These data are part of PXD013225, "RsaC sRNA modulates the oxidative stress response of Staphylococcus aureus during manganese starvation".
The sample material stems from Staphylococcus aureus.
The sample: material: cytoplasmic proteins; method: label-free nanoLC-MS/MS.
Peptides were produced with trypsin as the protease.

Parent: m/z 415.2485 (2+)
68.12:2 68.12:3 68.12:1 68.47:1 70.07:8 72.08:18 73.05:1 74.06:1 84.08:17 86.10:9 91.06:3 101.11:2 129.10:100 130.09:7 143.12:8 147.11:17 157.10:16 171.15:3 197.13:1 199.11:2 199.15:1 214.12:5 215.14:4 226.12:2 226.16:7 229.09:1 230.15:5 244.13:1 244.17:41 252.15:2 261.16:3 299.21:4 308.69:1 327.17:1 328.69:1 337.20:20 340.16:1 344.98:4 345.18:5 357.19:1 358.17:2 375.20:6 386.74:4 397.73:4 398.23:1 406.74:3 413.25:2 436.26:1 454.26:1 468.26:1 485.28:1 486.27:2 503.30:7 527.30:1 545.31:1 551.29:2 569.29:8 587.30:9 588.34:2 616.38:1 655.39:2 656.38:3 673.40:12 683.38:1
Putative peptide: GVGIKNNK
Certainty: confident
PTMs: none
Elemental formula: C35H64N12O11
Error: +0.8 ppm
Cleavages seen: 7 of 7
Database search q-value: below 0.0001
From protein: ATP-dependent 6-phosphofructokinase (pfkA, P65694)
Residues: 285-292
Neutral mass: 828.482 Da
Matched peaks: 147.11 = y1 +K, 261.16 = y2 +N, 375.20 = y3 +N, 503.30 = y4 +K, 252.15 = y4 2+, 616.38 = y5 +I, 308.69 = y5 2+, 673.40 = y6 +G, 337.20 = y6 2+, 386.74 = y7 2+ +V, 157.10 = b2 +GV, 214.12 = b3 +G, 683.38 = b7, 130.09 = y1-NH3, 244.13 = y2-NH3, 357.19 = y3-H2O, 358.17 = y3-NH3, 485.28 = y4-H2O, 486.27 = y4-NH3, 656.38 = y6-NH3, 328.69 = y6-NH3 2+, 129.10 = a2, 655.39 = a7, 406.74 = parent-NH3 2+, 229.09 = int. NN, 299.21 = int. GIK, 413.25 = int. GIKN, 72.08 = imm V, 84.08 = imm K-NH3, 86.10 = imm L/I, 101.11 = imm K